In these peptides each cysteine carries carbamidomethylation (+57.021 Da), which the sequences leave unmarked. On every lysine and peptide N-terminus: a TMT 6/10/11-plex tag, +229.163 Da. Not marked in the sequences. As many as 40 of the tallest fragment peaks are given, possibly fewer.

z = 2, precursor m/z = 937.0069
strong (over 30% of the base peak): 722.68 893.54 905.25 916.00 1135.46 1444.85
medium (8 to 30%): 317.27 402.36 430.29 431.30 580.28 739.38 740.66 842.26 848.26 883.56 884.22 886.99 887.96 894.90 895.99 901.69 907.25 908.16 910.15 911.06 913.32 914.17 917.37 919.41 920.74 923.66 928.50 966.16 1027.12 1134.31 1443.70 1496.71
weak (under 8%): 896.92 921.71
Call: SIPPDNLSIQEFQR (confidence 0.90)
PTMs: only the fixed ones; Chemical formula: C80[13C]4H134N21[15N]O26; Precursor error: +2.6 ppm; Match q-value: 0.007; Protein match: Protein MON2 homolog (MON2, Q7Z3U7); Species: Homo sapiens; Observed mass: 1871.999 Da; Residues the ladder does not order: P3-D5, N6-L7, S8-R14
Annotated peaks: 722.68 [y12++], 1443.70 [y12], 430.29 [b2], 739.38 [b5], 907.25 [y7], 317.27 [b1], 402.36 [a2]

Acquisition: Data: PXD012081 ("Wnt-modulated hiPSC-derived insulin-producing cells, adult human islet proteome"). Species of origin: Homo sapiens. Experimental condition: run type: fraction series; material: hiPSC-derived pancreatic endocrine cells and adult pancreatic islets (mixed in TMT pool); extract: basic pH reversed-phase peptide fraction. Enzymatic digestion was performed using trypsin. Instrument = Orbitrap Fusion; fragmentation = CID. Fragments were measured at unit resolution, so match them within 0.5 m/z.